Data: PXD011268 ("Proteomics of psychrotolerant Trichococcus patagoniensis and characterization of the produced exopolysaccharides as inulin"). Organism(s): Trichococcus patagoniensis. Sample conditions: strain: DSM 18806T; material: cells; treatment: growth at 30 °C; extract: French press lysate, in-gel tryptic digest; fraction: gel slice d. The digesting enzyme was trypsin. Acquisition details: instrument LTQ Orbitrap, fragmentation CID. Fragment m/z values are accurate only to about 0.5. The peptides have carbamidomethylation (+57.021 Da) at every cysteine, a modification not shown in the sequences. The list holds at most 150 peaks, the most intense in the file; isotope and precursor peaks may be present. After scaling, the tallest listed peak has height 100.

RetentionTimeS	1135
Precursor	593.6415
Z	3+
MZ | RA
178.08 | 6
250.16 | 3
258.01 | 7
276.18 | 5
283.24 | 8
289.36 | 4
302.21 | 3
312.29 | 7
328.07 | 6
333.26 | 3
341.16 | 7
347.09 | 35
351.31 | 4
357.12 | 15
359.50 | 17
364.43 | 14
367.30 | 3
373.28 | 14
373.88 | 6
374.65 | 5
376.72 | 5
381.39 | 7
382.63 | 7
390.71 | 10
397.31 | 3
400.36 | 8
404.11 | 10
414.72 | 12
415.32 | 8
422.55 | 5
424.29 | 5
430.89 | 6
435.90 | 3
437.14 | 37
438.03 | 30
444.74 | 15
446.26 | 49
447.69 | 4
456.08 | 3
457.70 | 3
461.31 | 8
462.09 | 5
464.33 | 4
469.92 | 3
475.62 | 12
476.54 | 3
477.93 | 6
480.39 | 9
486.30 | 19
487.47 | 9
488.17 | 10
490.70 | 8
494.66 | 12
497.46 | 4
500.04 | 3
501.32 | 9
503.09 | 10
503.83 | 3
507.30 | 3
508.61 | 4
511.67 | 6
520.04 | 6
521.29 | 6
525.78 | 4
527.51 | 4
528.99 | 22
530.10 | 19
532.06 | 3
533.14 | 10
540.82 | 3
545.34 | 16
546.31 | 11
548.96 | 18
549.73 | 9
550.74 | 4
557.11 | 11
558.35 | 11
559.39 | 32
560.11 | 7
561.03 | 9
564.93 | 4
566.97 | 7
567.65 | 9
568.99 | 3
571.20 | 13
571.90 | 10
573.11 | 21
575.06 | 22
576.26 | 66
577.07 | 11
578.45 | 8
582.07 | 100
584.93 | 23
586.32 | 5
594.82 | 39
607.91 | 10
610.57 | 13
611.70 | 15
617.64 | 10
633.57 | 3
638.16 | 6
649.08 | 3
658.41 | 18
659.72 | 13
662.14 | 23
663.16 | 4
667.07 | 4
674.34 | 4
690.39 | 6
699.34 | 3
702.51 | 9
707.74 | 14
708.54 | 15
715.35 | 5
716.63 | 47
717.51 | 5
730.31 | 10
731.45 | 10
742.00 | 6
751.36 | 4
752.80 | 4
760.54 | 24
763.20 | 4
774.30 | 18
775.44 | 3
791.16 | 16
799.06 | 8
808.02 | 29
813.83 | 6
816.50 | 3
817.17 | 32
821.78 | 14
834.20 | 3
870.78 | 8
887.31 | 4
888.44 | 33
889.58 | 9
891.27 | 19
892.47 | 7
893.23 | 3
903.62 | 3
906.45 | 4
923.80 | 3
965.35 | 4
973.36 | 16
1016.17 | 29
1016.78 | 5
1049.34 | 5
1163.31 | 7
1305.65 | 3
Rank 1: M[+15.9949]KNASNTQNNTIVSLK (secure)
Elemental formula: C72H127N23O27S
Mass error: +1.9 ppm
Explained intensity: 27%
Bonds covered: 9 of 15
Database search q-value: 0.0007
Measured neutral mass: 1777.903 Da
Order not shown by the fragments: M1-A4, S5-N6, N10-T11, I12-V13
Peak assignments: 347.09 [y3] | 774.30 [y7] | 888.44 [y8] | 444.74 [y8^2+] | 659.72 [y12^2+] | 662.14 [b6] | 763.20 [b7] | 891.27 [b8] | 503.09 [b9^2+] | 610.57 [b11^2+] | 716.63 [b13^2+] | 760.54 [b14^2+] | 817.17 [b15^2+] | 437.14 [b8-H2O^2+] | 658.41 [b12-H2O^2+] | 707.74 [b13-H2O^2+] | 446.26 [y4 or b8^2+] | 559.39 [y5 or y10^2+] | 663.16 [b6 isotope] | 775.44 [y7 isotope] | 889.58 [y8 isotope] | 892.47 [b8 isotope]